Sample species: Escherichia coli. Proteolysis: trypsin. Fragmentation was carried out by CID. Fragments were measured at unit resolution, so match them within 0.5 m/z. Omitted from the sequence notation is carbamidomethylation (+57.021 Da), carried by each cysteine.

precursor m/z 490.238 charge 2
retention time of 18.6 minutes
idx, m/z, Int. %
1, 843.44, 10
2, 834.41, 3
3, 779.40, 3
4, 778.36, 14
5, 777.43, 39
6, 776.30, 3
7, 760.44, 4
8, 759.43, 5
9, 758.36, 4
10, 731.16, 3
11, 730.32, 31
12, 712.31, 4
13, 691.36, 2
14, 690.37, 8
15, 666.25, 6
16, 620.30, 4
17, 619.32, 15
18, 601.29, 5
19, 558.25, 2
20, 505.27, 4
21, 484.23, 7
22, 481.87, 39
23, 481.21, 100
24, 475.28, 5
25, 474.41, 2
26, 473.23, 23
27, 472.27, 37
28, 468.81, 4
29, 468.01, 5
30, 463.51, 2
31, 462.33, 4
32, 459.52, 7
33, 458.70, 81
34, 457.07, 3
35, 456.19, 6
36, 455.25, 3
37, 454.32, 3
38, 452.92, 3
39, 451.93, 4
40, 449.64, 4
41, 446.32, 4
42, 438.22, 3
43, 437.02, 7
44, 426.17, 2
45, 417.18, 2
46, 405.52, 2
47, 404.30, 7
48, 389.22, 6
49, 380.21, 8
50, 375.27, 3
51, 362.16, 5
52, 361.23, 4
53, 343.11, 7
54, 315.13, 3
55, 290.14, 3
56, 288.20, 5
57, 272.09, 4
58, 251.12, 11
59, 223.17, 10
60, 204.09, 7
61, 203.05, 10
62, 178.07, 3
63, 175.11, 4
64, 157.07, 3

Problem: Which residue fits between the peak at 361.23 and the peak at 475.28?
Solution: The residue matching the gap of 114.05 is asparagine (N), residue mass 114.04.

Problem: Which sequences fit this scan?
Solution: SDSANTSLGK (99%)

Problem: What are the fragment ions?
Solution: prec-18^2 481.21; y8 777.43; y6 619.32; y8 iso1 778.36; b2 203.05; y8-18^2 380.21; y7 690.37; y2 204.09; b4-18 343.11; y4 404.30; y6-18 601.29; b5 475.28; y5 505.27; a2 175.11; b8-18 758.36; y6 iso1 620.30; b3-18 272.09; b4 361.23; b3 290.14; b8 776.30; y7 iso1 691.36; b6-18 558.25

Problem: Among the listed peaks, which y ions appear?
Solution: y2, y4, y5, y6, y7 and y8.

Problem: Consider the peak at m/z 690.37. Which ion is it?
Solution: The annotation at m/z 690.37 is y7, which stands for the last 7 residues (ANTSLGK), charge 1+.

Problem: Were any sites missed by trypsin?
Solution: Zero missed sites.

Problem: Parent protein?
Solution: Aspartate carbamoyltransferase catalytic subunit (pyrB, P0A788), residues 75 to 84.